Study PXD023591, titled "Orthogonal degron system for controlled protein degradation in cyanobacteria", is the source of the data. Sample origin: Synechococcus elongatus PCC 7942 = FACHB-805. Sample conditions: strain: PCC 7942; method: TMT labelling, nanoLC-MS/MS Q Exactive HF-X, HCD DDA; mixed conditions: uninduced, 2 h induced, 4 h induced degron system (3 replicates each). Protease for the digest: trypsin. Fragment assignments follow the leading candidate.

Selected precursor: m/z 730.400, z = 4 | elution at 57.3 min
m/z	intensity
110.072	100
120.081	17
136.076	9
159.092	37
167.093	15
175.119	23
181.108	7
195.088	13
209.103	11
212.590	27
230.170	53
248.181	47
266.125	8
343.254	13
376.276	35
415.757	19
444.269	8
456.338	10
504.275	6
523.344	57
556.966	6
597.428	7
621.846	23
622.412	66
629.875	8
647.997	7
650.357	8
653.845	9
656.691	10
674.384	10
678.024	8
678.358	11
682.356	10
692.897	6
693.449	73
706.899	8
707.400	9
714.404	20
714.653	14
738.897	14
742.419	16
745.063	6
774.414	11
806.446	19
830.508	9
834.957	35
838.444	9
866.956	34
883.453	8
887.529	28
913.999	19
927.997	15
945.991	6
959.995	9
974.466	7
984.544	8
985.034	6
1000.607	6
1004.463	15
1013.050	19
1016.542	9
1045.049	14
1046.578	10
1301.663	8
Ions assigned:
| m/z | ion |
|---|---|
| 376.28 | y1 +K[+229.1629] |
| 523.34 | y2 +F |
| 622.41 | y3 +V |
| 693.45 | y4 +A |
| 830.51 | y5 +H |
| 415.76 | y5++ |
| 887.53 | y6 +G |
| 444.27 | y6++ |
| 1000.61 | y7 +L |
| 653.85 | b8++ |
| 682.36 | b9++ +G |
| 738.90 | b10++ +I |
| 774.41 | b11++ +A |
| 838.44 | b12++ +Q |
| 866.96 | b13++ +G |
| 960.00 | b14++ +W |
| 1016.54 | b15++ +L |
| 1045.05 | b16++ +G |
| 714.40 | parent-CH4SO++++ |
| 167.09 | int. GH-CO |
| 181.11 | int. HA-CO |
| 195.09 | int. GH |
| 209.10 | int. HA |
| 266.13 | int. GHA |
| 110.07 | immonium H |
| 120.08 | immonium F |
| 159.09 | immonium W |
| 230.17 | whole tag |
| 714.65 | parent-CH4SO++++ isotope |
Putative peptide: [+229.1629]-TGQM[+15.9949]NK[+229.1629]GDGIAQGWLGHAVFK[+229.1629] 0.99
Elemental formula: C122[13C]12H211N32[15N]3O35S
Calculated mass: 2917.5841 Da
Cleavages seen: 13 of 20
Organism: Synechococcus elongatus
Measured neutral mass: 2917.571 Da
Stretches of unproven order: T1-D8